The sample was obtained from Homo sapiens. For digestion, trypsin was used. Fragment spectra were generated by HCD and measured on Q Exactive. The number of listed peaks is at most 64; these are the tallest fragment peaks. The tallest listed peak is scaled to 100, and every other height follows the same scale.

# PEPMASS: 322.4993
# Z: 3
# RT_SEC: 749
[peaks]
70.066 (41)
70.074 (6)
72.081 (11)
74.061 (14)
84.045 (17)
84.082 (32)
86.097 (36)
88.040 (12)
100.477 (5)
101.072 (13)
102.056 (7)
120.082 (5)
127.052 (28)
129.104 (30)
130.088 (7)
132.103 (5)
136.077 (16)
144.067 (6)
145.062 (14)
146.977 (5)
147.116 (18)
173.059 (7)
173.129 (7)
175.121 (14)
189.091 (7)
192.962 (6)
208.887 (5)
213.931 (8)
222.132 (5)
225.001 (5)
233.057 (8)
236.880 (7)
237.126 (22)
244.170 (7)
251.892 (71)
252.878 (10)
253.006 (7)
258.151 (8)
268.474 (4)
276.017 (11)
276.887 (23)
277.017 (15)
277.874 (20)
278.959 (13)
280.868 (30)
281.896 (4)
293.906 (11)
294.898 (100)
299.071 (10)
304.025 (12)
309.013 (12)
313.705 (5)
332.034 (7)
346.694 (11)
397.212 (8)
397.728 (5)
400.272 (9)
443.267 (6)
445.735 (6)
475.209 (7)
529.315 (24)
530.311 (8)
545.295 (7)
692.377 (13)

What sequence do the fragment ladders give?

The precursor at m/z 322.4993, charge 3+, has a neutral mass of 964.476 Da.

Reading from the C-terminal end, the y series starts at water plus a proton (19.018):
y1 147.116: +128.098 = K
y2 244.170: +97.054 = P
y3 400.272: +156.102 = R
y4 529.315: +129.043 = E
y5 692.377: +163.062 = Y
Remainder from the last y ion to MH+: 273.11 = a gap that could be C(+57.02) + L/I, or S + W

So far the sequence reads <gap 273.11>YERPK, with masses in place of the unread parts.

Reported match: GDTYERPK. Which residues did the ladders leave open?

GDT weighs 273.096, for the gap of 273.11.
Total: 964.461 Da calculated, 964.476 Da from the precursor.

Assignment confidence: almost certain, 99%
Fragment assignments: 70.066 = imm P; 74.061 = y1++; 84.045 = imm E-H2O; 84.082 = imm K-NH3; 88.040 = imm D; 102.056 = imm E; 129.104 = y1-H2O; 130.088 = y1-NH3; 136.077 = imm Y; 145.062 = a2; 147.116 = y1; 173.059 = b2; 244.170 = y2; 346.694 = y5++; 397.212 = y6++; 400.272 = y3; 445.735 = y7-H2O++; 529.315 = y4; 692.377 = y5